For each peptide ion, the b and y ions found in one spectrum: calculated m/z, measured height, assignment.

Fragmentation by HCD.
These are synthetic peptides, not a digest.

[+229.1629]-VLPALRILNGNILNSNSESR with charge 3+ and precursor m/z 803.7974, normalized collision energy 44
175.119 (57) [y1]
262.151 (73) [y2]
329.239 (100) [b1]
391.194 (5) [y3]
440.303 (10) [b6++]
442.323 (88) [b2]
478.226 (11) [y4]
539.375 (10) [b3]
553.387 (3) [b8++]
592.269 (8) [y5]
610.413 (74) [b4]
638.919 (9) [b10++]
679.301 (14) [y6]
695.940 (52) [b11++]
723.497 (20) [b5]
752.482 (11) [b12++]
793.344 (17) [y7]
809.024 (5) [b13++]
866.046 (5) [b14++]
906.428 (23) [y8]
984.535 (6) [y18++]
1019.512 (8) [y9]
1041.077 (4) [y19++]
1118.137 (5) [b19++]
1133.555 (5) [y10]
1190.576 (18) [y11]
1304.619 (17) [y12]
1390.873 (6) [b11]
1417.703 (18) [y13]
1530.787 (10) [y14]

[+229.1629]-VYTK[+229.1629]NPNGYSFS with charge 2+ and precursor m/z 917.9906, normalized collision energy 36
253.118 (10) [y2]
329.239 (79) [b1]
340.150 (2) [y3]
492.302 (37) [b2]
560.235 (2) [y5]
581.355 (16) [b6++]
593.350 (22) [b3]
638.377 (81) [b7++]
666.887 (100) [b8++]
748.419 (64) [b9++]
771.331 (13) [y7]
791.935 (50) [b10++]
865.469 (13) [b11++]
885.374 (3) [y8]
950.608 (11) [b4]
1064.651 (29) [b5]
1242.632 (7) [y9]
1275.746 (4) [b7]
1332.768 (2) [b8]
1343.679 (7) [y10]
1506.743 (8) [y11]

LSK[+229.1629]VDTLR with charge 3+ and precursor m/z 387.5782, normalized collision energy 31
175.119 (32) [y1]
201.123 (9) [b2]
279.694 (2) [b3++]
288.203 (4) [y2]
302.177 (1) [y5++]
389.251 (40) [y3]
480.806 (47) [y6++]
504.278 (45) [y4]
524.322 (100) [y7++]
558.381 (18) [b3]
603.346 (20) [y5]
873.524 (2) [b6]

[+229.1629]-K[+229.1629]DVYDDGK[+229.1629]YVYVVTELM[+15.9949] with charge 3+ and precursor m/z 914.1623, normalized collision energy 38
166.053 (100) [y1]
279.137 (55) [y2]
294.218 (1) [b1++]
351.731 (39) [b2++]
401.265 (10) [b3++]
482.797 (7) [b4++]
509.228 (4) [y4]
540.310 (25) [b5++]
587.428 (10) [b1]
597.824 (28) [b6++]
702.455 (18) [b2]
745.412 (7) [y10++]
801.523 (5) [b3]
804.964 (30) [b8++]
886.495 (46) [b9++]
936.030 (60) [b10++]
964.587 (4) [b4]
1017.561 (72) [b11++]
1067.095 (42) [b12++]
1079.614 (17) [b5]
1116.630 (11) [b13++]
1167.153 (4) [b14++]
1194.641 (24) [b6]
1231.675 (2) [b15++]
1251.662 (2) [b7]

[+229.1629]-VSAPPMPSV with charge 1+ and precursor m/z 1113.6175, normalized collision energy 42
205.118 (8) [y2]
302.171 (46) [y3]
329.239 (51) [b1]
416.271 (100) [b2]
433.212 (4) [y4]
487.308 (40) [b3]
530.264 (2) [y5]
584.361 (13) [b4]
627.317 (12) [y6]

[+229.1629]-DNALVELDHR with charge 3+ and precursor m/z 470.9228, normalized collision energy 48
156.593 (2) [y2++]
175.119 (48) [y1]
312.178 (91) [y2]
345.197 (77) [b1]
427.205 (3) [y3]
459.240 (100) [b2]
530.277 (67) [b3]
540.289 (4) [y4]
643.361 (13) [b4]
669.331 (4) [y5]
742.430 (1) [b5]
768.400 (2) [y6]

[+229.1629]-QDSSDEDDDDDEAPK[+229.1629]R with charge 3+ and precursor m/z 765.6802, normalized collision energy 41
175.119 (57) [y1]
315.218 (21) [y3++]
350.737 (91) [y4++]
358.229 (46) [b1]
415.258 (98) [y5++]
472.772 (62) [y6++]
473.256 (100) [b2]
530.285 (43) [y7++]
560.288 (30) [b3]
587.799 (32) [y8++]
629.430 (19) [y3]
645.312 (14) [y9++]
647.320 (14) [b4]
700.467 (21) [y4]
762.347 (73) [b5]
829.509 (21) [y5]
891.389 (20) [b6]
911.892 (13) [y14++]
944.536 (14) [y6]
1006.416 (27) [b7]
1121.443 (17) [b8]
1236.470 (19) [b9]
1466.524 (18) [b11]

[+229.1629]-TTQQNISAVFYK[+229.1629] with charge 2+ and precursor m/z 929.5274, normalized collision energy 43
331.218 (79) [b1]
376.276 (100) [y1]
432.266 (59) [b2]
539.339 (68) [y2]
560.324 (71) [b3]
686.407 (64) [y3]
688.383 (58) [b4]
802.426 (96) [b5]
856.513 (14) [y5]
915.510 (28) [b6]
943.545 (22) [y6]
1002.542 (32) [b7]
1073.579 (21) [b8]
1170.672 (5) [y8]
1172.647 (13) [b9]
1319.716 (3) [b10]